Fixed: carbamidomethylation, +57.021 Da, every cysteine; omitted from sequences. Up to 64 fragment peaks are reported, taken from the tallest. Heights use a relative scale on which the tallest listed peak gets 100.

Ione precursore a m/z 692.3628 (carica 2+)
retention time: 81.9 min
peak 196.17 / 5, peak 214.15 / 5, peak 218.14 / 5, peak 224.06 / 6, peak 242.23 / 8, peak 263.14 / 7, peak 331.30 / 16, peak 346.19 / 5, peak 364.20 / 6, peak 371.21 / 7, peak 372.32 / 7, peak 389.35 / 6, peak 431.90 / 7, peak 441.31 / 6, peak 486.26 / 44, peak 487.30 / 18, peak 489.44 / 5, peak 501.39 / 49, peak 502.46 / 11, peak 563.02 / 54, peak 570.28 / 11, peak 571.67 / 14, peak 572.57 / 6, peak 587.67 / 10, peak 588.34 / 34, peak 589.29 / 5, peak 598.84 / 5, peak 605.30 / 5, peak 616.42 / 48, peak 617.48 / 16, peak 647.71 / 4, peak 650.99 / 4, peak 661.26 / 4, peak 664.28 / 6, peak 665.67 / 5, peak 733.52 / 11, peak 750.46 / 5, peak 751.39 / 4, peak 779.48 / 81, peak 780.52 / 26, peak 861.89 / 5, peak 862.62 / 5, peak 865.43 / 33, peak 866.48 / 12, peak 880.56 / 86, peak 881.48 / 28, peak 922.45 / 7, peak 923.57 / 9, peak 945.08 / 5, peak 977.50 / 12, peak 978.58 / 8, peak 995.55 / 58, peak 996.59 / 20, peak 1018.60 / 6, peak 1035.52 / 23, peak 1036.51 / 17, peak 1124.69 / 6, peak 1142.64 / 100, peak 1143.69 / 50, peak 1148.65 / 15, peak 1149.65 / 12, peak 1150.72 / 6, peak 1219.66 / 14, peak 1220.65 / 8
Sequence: QIFDTYDGLLAK
Confidence in the match: very strong
Molecular formula: C64H98N14O20
Precursor error: +2.1 ppm
Bond coverage: 8 of 11
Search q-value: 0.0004
Taxon: Mesomycoplasma hyopneumoniae
Measured neutral mass: 1382.711 Da
Peak assignments: 218.14 y2 | 331.30 y3 | 501.39 y5 | 616.42 y6 | 779.48 y7 | 880.56 y8 | 995.55 y9 | 1142.64 y10 | 242.23 b2 | 389.35 b3 | 605.30 b5 | 862.62 y8-18 | 977.50 y9-18 | 1124.69 y10-18 | 563.02 y10-18^2 | 224.06 b2-18 | 371.21 b3-18 | 486.26 b4-18 | 588.34 b5-17 | 750.46 b6-18 | 865.43 b7-18 | 922.45 b8-18 | 1035.52 b9-18 | 1148.65 b10-18 | 1219.66 b11-18 | 214.15 a2 | 502.46 y5 M+1 | 589.29 b5-17 M+1 | 617.48 y6 M+1 | 780.52 y7 M+1 | 866.48 b7-18 M+1 | 881.48 y8 M+1 | 996.59 y9 M+1 | 1143.69 y10 M+1 | 1149.65 b10-18 M+1

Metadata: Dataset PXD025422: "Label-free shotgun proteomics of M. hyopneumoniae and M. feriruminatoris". The study covers Mesomycoplasma hyopneumoniae 232 and Mycoplasma feriruminatoris. The sample: strain: 232; material: cells; medium: Hayflick medium without glucose with 0.5% sodium pyruvate; time: 48 h growth. Enzymatic digestion was performed using trypsin. Instrument and fragmentation method: LTQ Orbitrap Velos, CID. Low-resolution MS/MS; allow 0.5 m/z on fragment masses.